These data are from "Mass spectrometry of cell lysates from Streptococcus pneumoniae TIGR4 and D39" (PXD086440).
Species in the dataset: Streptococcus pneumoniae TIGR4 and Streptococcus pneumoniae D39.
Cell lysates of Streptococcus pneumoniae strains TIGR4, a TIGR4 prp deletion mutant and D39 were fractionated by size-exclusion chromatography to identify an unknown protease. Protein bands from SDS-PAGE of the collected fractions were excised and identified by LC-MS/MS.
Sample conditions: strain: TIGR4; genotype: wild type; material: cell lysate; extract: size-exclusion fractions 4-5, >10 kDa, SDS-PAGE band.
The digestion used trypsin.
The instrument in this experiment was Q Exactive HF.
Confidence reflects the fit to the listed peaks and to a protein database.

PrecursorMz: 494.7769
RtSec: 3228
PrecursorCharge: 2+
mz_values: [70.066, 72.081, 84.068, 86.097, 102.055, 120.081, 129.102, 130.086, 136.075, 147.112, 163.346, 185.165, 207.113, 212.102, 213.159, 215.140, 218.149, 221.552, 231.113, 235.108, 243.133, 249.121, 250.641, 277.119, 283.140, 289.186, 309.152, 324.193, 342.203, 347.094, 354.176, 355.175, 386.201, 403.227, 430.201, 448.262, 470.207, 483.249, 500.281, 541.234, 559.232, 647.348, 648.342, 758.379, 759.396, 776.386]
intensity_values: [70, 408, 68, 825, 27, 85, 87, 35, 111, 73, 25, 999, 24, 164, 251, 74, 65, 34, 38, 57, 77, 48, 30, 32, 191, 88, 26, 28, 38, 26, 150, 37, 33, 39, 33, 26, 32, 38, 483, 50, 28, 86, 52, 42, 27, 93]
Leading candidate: VIEFPNAAK - 99%
Mods: none
Calculated mass: 987.5389 Da
Mass error: +0.3 ppm
Intensity explained: 87%
Cleavages seen: 7 of 8
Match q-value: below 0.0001
From protein: Inosine-5'-monophosphate dehydrogenase (guaB, A0A0H2ZNT2)
Position in protein: 209-217
Protein's organism: Streptococcus pneumoniae
Precursor neutral mass: 987.539 Da
Residues the ladder does not order: V1-I2
Marked peaks: y1 = 147.112; y2 = 218.149; y3 = 289.186; y4 = 403.227; y5 = 500.281; y5 2+ = 250.641; y6 = 647.348; y7 = 776.386; b2 = 213.159; b3 = 342.203; y1-H2O = 129.102; y1-NH3 = 130.086; y4-NH3 = 386.201; y5-NH3 = 483.249; y7-H2O = 758.379; b3-H2O = 324.193; a2 = 185.165; internal PN = 212.102; internal IE-CO = 215.140; internal IE = 243.133; internal EF-CO = 249.121; internal EF = 277.119; internal PNA = 283.140; internal PNAA = 354.176; imm P = 70.066; imm V = 72.081; imm L/I = 86.097; imm E = 102.055; imm F = 120.081